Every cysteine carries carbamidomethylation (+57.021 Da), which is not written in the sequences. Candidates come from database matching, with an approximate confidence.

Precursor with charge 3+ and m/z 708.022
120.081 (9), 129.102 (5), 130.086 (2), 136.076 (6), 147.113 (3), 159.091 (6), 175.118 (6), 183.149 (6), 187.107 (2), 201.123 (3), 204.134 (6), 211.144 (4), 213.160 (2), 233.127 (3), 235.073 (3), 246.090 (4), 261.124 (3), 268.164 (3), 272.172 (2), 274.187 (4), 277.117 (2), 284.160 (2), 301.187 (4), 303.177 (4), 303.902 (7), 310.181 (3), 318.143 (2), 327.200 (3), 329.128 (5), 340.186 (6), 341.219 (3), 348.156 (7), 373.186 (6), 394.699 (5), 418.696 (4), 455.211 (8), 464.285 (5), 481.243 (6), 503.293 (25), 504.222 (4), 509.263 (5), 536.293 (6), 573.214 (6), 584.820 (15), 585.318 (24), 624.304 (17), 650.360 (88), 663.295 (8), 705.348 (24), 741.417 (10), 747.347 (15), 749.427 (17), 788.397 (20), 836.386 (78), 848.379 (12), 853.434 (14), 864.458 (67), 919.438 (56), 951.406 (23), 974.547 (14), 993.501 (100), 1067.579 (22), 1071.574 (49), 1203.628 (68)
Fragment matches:
- 175.118: y1 +R
- 303.177: y3 +AG
- 503.293: y5 +SI
- 650.360: y6 +F
- 749.427: y7 +V
- 864.458: y8 +D
- 993.501: y9 +E
- 1203.628: y11 +PI
- 788.397: b7
- 394.699: b7(2+)
- 919.438: b8 +M
- 183.149: int. PI-CO
- 201.123: int. SI
- 211.144: int. PI
- 340.186: int. PIE
- 373.186: int. PFQ
- 455.211: int. PIED
- 120.081: immonium F
Best candidate: ATDKPFQMPIEDVFSIAGR
Posterior probability: 0.99
Modifications: none; Formula: C95H148N24O29S; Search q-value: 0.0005; Source protein: Elongation factor Tu (PPAR00522_LOCUS2079, A0A7S0UPJ5); Order not shown by the fragments: A1-Q7, P9-I10, S15-I16, A17-G18

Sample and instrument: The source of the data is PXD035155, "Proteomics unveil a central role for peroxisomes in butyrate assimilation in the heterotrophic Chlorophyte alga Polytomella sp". Sample species: Polytomella sp. SAG 198.80. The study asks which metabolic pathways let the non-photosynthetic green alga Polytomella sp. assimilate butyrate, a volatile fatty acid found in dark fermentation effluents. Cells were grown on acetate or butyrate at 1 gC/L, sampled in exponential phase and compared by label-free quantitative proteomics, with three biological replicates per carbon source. The sample: strain: SAG 198.80; material: cells; medium: HAP medium with acetate (1 gC/L); time: exponential growth phase. Protease: trypsin. For these measurements the instrument was Q Exactive HF.